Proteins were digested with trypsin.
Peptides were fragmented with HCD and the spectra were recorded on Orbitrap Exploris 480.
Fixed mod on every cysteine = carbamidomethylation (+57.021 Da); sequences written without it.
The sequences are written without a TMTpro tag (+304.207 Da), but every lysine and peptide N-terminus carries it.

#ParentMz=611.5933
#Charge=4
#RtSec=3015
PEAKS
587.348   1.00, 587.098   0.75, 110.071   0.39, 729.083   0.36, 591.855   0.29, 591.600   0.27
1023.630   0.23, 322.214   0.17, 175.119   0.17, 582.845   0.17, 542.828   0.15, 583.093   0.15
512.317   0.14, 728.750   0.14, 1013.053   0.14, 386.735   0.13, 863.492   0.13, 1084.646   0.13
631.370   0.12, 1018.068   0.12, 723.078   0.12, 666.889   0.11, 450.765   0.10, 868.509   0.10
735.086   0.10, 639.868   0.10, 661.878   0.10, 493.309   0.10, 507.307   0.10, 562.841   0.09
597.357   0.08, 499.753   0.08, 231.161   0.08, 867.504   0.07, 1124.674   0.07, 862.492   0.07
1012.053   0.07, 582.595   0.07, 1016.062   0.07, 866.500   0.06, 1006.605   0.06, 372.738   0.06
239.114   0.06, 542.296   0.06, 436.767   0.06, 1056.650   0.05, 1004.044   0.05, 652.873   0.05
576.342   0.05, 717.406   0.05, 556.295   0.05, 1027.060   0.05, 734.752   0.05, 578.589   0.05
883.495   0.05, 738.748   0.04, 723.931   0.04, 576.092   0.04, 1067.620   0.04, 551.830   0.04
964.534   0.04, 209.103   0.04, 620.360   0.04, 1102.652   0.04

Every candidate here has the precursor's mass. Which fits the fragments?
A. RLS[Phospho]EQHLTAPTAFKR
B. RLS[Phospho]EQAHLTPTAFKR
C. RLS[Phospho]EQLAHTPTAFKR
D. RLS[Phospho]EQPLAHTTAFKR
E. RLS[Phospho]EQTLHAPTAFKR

C
Matched b and y ions stand at 5 for A, 7 for B, 10 for C, 4 for D and 5 for E.

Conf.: 99%
Peak annotations:
| m/z | ion |
|---|---|
| 587.348 | parent-H3PO4++++ iso1 |
| 587.098 | parent-H3PO4++++ |
| 110.071 | imm H |
| 1023.630 | y6 |
| 322.214 | b3-H3PO4++ |
| 175.119 | y1 |
| 542.828 | b7-H3PO4++ |
| 512.317 | y6++ |
| 386.735 | b4-H3PO4++ |
| 1084.646 | b7-H3PO4 |
| 631.370 | y8++ |
| 666.889 | y9++ |
| 450.765 | b5-H3PO4++ |
| 661.878 | b9-H3PO4++ |
| 507.307 | b6-H3PO4++ |
| 562.841 | y7++ |
| 499.753 | b5++ |
| 231.161 | b1++ |
| 1124.674 | y7 |
| 1006.605 | y6-NH3 |
| 239.114 | internal HT |
| 556.295 | b6++ |
| 209.103 | internal AH |